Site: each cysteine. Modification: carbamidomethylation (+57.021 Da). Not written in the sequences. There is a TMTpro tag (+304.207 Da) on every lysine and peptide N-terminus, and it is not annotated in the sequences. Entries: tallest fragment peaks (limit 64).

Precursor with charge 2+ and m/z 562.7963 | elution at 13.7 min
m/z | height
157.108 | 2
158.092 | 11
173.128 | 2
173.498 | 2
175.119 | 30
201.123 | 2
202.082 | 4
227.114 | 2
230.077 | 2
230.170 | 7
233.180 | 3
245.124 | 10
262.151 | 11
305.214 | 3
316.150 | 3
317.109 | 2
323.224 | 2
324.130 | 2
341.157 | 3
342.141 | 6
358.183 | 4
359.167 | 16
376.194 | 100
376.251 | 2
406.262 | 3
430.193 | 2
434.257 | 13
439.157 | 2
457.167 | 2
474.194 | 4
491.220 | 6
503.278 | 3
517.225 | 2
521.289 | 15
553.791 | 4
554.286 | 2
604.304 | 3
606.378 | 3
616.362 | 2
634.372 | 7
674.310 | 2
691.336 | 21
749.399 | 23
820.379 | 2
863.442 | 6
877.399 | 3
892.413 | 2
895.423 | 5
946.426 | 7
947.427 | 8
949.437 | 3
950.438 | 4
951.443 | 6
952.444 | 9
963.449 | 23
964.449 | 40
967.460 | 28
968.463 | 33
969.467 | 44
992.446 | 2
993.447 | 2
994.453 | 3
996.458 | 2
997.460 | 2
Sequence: ESLDNSR
Confidence in the match: high, 99%
Mods: only the fixed ones
Chemical formula: C39[13C]7H78N12[15N]2O18
Calculated monoisotopic mass: 1123.5794 Da
Precursor mass error: -1.2 ppm
Intensity explained: 55%
Bonds covered: 6 of 6
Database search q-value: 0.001
Protein's organism: Rattus norvegicus
Precursor neutral mass: 1123.578 Da
Fragment matches:
ion	m/z
y(1)	175.119
y(2)	262.151
y(3)	376.194
y(4)	491.220
y(5)	604.304
y(6)	691.336
b(1)	434.257
b(2)	521.289
b(3)	634.372
b(4)	749.399
b(5)	863.442
y(1)-H2O	157.108
y(1)-NH3	158.092
y(2)-NH3	245.124
y(3)-H2O	358.183
y(3)-NH3	359.167
y(4)-NH3	474.194
y(6)-NH3	674.310
b(2)-H2O	503.278
b(3)-H2O	616.362
a(1)	406.262
a(3)	606.378
precursor-H2O++	553.791
precursor-NH3++	554.286
SL-CO internal	173.128
SL internal	201.123
NS internal	202.082
DN internal	230.077
SLD internal	316.150
DNS internal	317.109
SLDN internal	430.193
whole tag	305.214

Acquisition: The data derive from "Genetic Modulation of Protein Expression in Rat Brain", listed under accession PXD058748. organism=Rattus norvegicus. The sample: material: whole brain. The protease used was trypsin. Spectra were recorded on Orbitrap Fusion using HCD fragmentation.